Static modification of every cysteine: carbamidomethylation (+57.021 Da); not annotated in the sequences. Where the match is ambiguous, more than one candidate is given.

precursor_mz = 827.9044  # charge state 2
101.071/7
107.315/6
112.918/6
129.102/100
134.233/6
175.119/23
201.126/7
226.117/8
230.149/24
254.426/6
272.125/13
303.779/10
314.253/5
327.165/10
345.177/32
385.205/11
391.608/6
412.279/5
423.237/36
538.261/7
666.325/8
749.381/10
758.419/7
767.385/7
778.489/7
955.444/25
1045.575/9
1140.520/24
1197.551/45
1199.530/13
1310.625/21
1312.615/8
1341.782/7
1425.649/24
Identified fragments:
ion	m/z
y1	175.119
y3	423.237
y4	538.261
y5	666.325
y8	955.444
y10	1140.520
y11	1197.551
y12	1310.625
y13	1425.649
b2	230.149
b3	345.177
b3-H2O	327.165
immonium Q	101.071
Likeliest peptide: TKDLGGQSTTQDFTR
P(correct): 0.99
Mods: none | Monoisotopic mass: 1653.7958 Da | Error: -1.0 ppm | Explained intensity: 53% | Cleavages seen: 9 of 14 | From protein: Isocitric dehydrogenase subunit beta (Idh3b, Q9VD58) | Position in protein: 349-363 | Precursor neutral mass: 1653.794 Da

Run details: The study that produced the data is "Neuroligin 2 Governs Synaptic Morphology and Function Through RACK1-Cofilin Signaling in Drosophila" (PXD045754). Source organism: Drosophila melanogaster. Proteolysis: trypsin. MS2 spectra: HCD, acquired on Q Exactive.